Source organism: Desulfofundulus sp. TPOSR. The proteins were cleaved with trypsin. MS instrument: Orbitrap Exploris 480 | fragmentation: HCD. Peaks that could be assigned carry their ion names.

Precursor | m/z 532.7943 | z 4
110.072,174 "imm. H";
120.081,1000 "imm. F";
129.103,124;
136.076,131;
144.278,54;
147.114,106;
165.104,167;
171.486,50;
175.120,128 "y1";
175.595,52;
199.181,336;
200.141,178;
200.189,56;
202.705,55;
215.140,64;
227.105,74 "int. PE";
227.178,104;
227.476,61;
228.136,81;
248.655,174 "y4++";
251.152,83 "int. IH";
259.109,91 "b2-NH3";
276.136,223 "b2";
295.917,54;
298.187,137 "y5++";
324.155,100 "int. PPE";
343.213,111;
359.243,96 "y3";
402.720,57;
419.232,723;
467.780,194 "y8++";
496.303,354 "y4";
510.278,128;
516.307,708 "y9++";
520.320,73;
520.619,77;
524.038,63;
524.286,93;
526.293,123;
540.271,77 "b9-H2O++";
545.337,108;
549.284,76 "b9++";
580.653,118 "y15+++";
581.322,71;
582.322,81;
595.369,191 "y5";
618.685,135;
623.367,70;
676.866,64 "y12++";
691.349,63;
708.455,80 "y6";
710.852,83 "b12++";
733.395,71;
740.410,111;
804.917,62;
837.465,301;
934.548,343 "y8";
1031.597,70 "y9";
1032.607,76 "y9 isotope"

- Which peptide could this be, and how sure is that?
  FQIHIHSFSPPEIVHIAR
Reliability: 99%
Alternatives: none close

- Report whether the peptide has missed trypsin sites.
  No site was missed.

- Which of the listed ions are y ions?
  y1, y3, y4, y5, y6, y8, y9, y12 and y15.

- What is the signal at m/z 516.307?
  That's y9++ at m/z 516.307, in other words the last 9 residues (PPEIVHIAR), charge 2+.

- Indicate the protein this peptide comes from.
  Cyclic dehypoxanthine futalosine synthase (mqnC, A0A1M6J5X2, Desulfofundulus thermosubterraneus), residues 128 to 145.